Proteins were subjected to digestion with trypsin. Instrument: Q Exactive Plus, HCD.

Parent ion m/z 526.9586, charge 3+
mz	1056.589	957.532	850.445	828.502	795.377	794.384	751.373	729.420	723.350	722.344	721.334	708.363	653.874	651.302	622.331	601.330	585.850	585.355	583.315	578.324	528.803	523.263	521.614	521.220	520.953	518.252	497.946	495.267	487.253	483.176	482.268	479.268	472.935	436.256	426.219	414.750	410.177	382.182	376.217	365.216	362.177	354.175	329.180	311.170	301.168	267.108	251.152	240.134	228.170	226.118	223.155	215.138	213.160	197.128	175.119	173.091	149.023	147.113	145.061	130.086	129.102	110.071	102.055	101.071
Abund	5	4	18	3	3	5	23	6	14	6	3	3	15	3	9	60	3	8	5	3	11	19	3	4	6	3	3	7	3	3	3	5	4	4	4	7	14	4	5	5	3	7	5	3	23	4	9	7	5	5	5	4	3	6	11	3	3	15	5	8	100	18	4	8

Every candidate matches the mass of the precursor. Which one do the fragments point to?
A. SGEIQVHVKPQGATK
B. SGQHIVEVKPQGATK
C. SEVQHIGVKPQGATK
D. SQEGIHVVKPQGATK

SGQHIVEVKPQGATK, listed as B.

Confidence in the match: very strong, 99%
Matched peaks: y_1+ (147.113) | y_4+ (376.217) | y_6+ (601.330) | y_6++ (301.168) | y_7+ (729.420) | y_7++ (365.216) | y_8+ (828.502) | y_8++ (414.750) | y_9+ (957.532) | y_9++ (479.268) | y_10+ (1056.589) | y_10++ (528.803) | y_11++ (585.355) | y_12++ (653.874) | y_12+++ (436.256) | y_14+++ (497.946) | b_2+ (145.061) | b_4+ (410.177) | b_5+ (523.263) | b_6+ (622.331) | b_7+ (751.373) | b_8+ (850.445) | y_1-H2O+ (129.102) | y_1-NH3+ (130.086) | y_5-NH3+ (487.253) | y_6-H2O+ (583.315) | b_14-NH3++ (708.363) | a_4+ (382.182) | a_5+ (495.267) | prec-H2O+++ (520.953) | int AT (173.091) | int IV (213.160) | int HI-CO (223.155) | int PQ (226.118) | int VK (228.170) | int HI (251.152) | int PQGA (354.175) | imm Q (101.071) | imm E (102.055) | imm H (110.071)